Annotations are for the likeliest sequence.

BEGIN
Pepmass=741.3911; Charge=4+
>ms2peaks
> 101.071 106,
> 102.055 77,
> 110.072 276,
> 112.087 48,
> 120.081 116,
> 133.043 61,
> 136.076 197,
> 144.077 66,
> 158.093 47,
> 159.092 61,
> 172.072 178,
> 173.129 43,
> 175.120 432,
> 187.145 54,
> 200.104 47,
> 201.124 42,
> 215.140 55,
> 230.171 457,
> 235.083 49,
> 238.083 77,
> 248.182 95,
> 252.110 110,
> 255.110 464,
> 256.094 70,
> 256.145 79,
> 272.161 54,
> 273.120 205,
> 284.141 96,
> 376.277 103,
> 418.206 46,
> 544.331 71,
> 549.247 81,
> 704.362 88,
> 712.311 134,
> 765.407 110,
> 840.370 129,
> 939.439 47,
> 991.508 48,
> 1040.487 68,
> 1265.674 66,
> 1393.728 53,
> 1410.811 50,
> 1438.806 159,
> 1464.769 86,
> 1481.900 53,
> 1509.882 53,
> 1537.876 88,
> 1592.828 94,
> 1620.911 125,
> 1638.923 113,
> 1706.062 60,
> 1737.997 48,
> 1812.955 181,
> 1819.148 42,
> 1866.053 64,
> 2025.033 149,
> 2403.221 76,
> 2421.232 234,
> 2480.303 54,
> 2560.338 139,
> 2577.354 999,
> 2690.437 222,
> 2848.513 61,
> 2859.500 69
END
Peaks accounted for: 101.07: immonium Q, 112.09: immonium R-NH3, 136.08: immonium Y, 144.08: a2+, 158.09: y1-NH3+, 159.09: immonium W, 172.07: b2+, 173.13: int(VT-CO), 175.12: y1+, 187.15: int(TL-CO), 201.12: int(VT), 215.14: int(TL), 230.17: intact tag, 255.11: b3-H2O+, 256.09: b3-NH3+, 256.15: int(PW-CO), 272.16: int(GTL), 273.12: b3+, 284.14: int(PW), 418.21: y3+, 549.25: y4+, 712.31: y5+, 765.41: y17+++, 840.37: y6+, 939.44: y7+, 1040.49: y8+, 1812.96: y13+, 2025.03: y15+, 2480.30: y18+, 2560.34: y19-NH3+, 2577.35: y19+, 2690.44: y20+, 2848.51: y22+
Top hit: NGTLPWLRPDSK[TMT6plex]TQVTVQYMQDR
Assignment confidence: 99%
Modified residues: a TMT 6/10/11-plex tag on K12 | Chemical formula: C127[13C]4H209N36[15N]O39S | Share of listed intensity explained: 65% | Bond coverage: 15 of 22 | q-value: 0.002 | From protein: S-adenosylmethionine synthase isoform type-2 (MAT2A, P31153) | Protein positions: 170-192 | Measured neutral mass: 2961.535 Da

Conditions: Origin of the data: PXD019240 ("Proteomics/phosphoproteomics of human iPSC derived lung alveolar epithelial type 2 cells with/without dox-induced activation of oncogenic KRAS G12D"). Organism of origin: Homo sapiens. Human iPSC-derived alveolar epithelial type 2 cells (iAEC2s) engineered with a doxycycline-inducible oncogenic KRAS G12D cassette were used to model the earliest events of lung adenocarcinoma initiation. Dox-exposed and vehicle-exposed cells were compared by TMT-labelled deep proteomics and phosphoproteomics; all eight samples were pooled in one TMT set, so every run holds both conditions. Experimental condition: strain: iPSC line with NKX2-1 GFP and SFTPC tdTomato reporters; material: iPSC-derived alveolar epithelial type 2 cells; genotype: doxycycline-inducible KRAS G12D in AAVS1; extract: whole proteome; tmt mix: doxycycline vs vehicle. Digestion enzyme: trypsin. Recorded on Q Exactive HF-X. Fragment peaks have been charge-reduced to 1+ wherever their charge could be determined.